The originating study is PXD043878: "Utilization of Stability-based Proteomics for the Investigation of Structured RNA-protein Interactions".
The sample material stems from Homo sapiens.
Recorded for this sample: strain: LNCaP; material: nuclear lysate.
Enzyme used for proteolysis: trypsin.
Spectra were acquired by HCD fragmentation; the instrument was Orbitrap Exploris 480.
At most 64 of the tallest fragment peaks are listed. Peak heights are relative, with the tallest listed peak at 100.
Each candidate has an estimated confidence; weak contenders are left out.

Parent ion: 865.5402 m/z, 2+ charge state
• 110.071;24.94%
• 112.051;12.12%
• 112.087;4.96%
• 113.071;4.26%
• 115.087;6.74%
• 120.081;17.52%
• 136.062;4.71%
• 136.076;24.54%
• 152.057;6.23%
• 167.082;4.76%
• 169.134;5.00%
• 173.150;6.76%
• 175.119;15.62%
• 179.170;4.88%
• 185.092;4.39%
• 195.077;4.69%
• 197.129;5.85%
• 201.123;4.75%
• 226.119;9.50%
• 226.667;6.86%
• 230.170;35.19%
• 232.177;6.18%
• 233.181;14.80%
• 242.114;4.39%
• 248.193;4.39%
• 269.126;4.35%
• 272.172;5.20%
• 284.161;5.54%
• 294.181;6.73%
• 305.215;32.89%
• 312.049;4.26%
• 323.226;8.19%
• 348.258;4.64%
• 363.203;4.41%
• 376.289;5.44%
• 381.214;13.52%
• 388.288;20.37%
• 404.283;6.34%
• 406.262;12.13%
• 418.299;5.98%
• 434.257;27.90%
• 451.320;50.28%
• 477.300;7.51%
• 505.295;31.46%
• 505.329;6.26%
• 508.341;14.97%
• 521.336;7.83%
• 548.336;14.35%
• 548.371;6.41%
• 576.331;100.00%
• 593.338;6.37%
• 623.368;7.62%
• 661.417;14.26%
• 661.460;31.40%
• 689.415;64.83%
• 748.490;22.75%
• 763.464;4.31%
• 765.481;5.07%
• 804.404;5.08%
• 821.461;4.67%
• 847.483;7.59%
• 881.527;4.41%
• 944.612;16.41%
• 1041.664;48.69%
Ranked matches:
1. [TMTpro]-EAALPPVSPLK[TMTpro] (confidence 0.99)
PTMs: a TMTpro tag on the N-terminus and a TMTpro tag on K11
Elemental formula: C68[13C]14H138N14[15N]4O21
Precursor error: +1.4 ppm
Backbone bonds with an ion: 8 of 10
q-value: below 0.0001
Protein: Eukaryotic translation initiation factor 4 gamma 1 (EIF4G1, Q04637)
Position in protein: 1224-1234
Protein's organism: Homo sapiens
Precursor neutral mass: 1729.066 Da
Residues the ladder does not order: P6-V7, P9-L10
Annotation:
* 576.331 = b_3
* 689.415 = b_4
* 451.320 = y_1
* 1041.664 = y_7
* 305.215 = tag ion
* 505.295 = b_2
* 661.460 = y_3
* 434.257 = b_1
* 748.490 = y_4
* 944.612 = y_6
* 548.336 = a_3
* 661.417 = a_4
* 381.214 = int. PPVS
* 406.262 = a_1
* 521.336 = y_7^2
* 477.300 = a_2
* 294.181 = int. PPV
* 197.129 = int. PV
* 284.161 = int. PVS
* 169.134 = int. PV-CO
* 167.082 = int. SP-H2O
* 185.092 = int. SP